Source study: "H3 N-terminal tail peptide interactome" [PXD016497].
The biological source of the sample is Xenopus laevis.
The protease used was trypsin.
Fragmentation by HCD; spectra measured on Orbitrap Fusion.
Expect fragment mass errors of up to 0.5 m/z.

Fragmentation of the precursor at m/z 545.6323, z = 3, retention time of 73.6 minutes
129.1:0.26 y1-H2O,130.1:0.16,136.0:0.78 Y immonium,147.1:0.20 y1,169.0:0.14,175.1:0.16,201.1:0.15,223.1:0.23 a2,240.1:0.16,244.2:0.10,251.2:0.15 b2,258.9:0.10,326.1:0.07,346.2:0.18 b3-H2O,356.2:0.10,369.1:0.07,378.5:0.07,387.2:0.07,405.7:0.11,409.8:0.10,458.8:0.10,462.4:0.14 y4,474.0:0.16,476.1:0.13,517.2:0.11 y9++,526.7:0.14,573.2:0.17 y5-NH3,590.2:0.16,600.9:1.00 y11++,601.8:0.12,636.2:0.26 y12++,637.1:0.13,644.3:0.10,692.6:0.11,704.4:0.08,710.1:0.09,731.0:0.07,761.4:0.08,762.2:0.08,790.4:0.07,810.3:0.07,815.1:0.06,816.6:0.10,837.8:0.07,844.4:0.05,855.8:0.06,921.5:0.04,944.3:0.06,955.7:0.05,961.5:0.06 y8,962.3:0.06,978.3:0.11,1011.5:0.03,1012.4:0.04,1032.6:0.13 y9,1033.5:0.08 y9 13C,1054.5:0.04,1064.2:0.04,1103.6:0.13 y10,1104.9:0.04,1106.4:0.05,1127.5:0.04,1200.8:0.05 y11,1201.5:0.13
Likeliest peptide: YSLAPAAEELKALMK, probability 99%
Mods: none; Elemental formula: C74H123N17O22S; Bond coverage: 8 of 14; Organism: Xenopus laevis; Precursor neutral mass: 1633.875 Da; Residues the ladder does not order: Y1-S2, E8-K11, A12-M14